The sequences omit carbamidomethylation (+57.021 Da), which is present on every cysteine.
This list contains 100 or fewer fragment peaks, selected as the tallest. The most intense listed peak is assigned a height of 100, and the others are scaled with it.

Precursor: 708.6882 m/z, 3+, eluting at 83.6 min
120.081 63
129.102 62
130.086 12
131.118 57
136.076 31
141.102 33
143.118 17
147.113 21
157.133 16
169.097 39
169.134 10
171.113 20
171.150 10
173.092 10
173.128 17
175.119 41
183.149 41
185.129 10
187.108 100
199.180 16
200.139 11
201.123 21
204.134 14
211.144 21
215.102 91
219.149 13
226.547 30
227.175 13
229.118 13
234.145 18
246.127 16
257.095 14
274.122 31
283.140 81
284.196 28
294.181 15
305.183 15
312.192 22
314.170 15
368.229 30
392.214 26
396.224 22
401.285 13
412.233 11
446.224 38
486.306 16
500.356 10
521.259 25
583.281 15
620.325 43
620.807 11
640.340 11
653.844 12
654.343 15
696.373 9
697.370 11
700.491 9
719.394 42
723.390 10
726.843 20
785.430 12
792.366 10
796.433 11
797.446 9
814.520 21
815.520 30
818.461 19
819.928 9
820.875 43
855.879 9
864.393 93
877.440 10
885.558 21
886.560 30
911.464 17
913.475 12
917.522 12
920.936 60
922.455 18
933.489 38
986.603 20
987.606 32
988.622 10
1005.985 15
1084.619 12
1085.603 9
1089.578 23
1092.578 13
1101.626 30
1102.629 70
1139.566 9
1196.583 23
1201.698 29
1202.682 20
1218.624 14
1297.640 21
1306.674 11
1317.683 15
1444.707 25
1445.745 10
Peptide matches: {"LGILSGMPDGTFQGNQPLTR plus a sodium ion in place of a proton (+21.982 Da), site not determined": 0.90}
Protein: S-layer protein (Ferpe_1133, H9UCJ1); Residues: 42-61; Neutral mass: 2123.043 Da
Fragment assignments: F immonium = 120.081, a2 = 143.118, b2 = 171.113, y1 = 175.119, b3 = 284.196, y4 = 486.306, y13++ = 726.843, y7 = 785.430, y14++ = 792.366, y15++ = 820.875, y16-NH3++ = 855.879, y16++ = 864.393, y8 = 913.475, y17++ = 920.936, y19++ = 1005.985, y11 = 1218.624

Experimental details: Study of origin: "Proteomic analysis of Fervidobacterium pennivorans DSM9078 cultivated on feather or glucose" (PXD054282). The sample was prepared from Fervidobacterium pennivorans DSM 9078. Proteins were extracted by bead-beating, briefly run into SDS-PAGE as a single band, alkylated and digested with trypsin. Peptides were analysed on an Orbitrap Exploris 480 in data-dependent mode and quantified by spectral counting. Recorded for this sample: strain: DSM 9078; genome: CP003260. The proteins were cleaved with trypsin. The spectra were recorded on Orbitrap Exploris 480.